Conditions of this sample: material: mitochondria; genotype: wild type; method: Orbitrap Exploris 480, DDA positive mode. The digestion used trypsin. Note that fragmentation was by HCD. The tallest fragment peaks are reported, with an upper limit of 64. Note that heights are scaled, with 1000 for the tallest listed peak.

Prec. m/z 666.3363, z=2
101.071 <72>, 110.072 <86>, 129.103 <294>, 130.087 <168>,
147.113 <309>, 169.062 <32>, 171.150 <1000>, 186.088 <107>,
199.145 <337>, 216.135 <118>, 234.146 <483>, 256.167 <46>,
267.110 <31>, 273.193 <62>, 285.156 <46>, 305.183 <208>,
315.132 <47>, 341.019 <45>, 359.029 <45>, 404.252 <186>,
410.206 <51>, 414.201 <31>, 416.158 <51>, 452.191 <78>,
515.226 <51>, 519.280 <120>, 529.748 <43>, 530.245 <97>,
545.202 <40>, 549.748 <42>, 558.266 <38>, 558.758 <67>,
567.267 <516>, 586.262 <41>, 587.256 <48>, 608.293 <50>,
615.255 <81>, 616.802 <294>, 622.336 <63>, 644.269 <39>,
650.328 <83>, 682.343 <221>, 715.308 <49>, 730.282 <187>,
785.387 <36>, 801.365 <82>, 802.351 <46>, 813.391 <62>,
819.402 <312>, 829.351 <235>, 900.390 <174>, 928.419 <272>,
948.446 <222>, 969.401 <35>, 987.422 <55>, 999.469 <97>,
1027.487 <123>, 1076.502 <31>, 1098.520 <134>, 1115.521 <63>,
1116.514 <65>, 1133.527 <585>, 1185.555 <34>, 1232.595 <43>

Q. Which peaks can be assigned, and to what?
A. {"y1": 147.113, "y2": 234.146, "y3": 305.183, "y4": 404.252, "y5": 519.280, "y6": 682.343, "y7": 819.402, "y7^2": 410.206, "y8": 948.446, "y9": 1076.502, "y10": 1133.527, "y10^2": 567.267, "y11": 1232.595, "y11^2": 616.802, "b2": 199.145, "b3": 256.167, "b6": 650.328, "b7": 813.391, "b8": 928.419, "b9": 1027.487, "b10": 1098.520, "b11": 1185.555, "y1-H2O": 129.103, "y1-NH3": 130.087, "y2-H2O": 216.135, "y9-H2O^2": 529.748, "y9-NH3^2": 530.245, "y10-H2O": 1115.521, "y10-H2O^2": 558.266, "y10-NH3^2": 558.758, "y11-NH3^2": 608.293, "a2": 171.150, "a6": 622.336, "internal GQ": 186.088, "internal EH": 267.110, "internal VGQ": 285.156, "internal GQE": 315.132, "internal VGQE": 414.201, "internal HYD": 416.158, "internal GQEH": 452.191, "internal HYDV": 515.226, "internal EHYD": 545.202, "Q immonium": 101.071, "H immonium": 110.072}

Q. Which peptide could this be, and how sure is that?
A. VVGQEHYDVASK (confidence 99%)

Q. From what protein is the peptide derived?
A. ATP synthase subunit beta, mitochondrial (ATP2, P00830), residues 395 to 406.

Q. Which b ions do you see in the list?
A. b2, b3, b6, b7, b8, b9, b10 and b11.

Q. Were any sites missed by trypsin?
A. None present.

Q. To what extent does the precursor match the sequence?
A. Referenced to the computed m/z of 666.3331, the error is +4.7 ppm.